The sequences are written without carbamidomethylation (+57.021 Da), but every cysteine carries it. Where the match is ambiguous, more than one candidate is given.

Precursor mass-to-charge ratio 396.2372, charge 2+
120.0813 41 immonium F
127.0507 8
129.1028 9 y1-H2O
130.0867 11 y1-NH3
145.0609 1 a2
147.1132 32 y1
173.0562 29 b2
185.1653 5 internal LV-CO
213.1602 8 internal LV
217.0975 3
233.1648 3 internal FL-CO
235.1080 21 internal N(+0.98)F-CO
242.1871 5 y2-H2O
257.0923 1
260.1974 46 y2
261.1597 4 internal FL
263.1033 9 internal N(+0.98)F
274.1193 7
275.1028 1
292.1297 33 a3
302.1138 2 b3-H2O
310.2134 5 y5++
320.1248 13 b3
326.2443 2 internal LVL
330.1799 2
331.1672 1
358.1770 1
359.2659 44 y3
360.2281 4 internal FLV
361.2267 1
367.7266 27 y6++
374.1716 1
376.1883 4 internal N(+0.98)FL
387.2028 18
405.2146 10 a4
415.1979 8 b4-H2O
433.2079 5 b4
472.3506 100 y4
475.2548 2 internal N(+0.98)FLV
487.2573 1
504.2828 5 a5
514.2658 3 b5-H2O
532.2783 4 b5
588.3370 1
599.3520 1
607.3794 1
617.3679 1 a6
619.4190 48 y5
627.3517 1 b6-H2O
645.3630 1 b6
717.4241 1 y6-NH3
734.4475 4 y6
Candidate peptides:
- GN(+0.98)FLVLK (prob. 99%)
PTMs: deamidation on N2
Formula: C38H62N8O10
Calculated monoisotopic mass: 790.4589 Da
Explained intensity: 92%
Bond coverage: 6 of 6
Protein: Zinc phosphodiesterase ELAC protein 2 (ELAC2, Q9BQ52)
Position in protein: 252-258
Neutral mass: 790.460 Da
Order taken from the database: none

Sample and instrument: The sample comes from Homo sapiens. The protein sample was treated with trypsin for digestion. Which fragmentation method? HCD.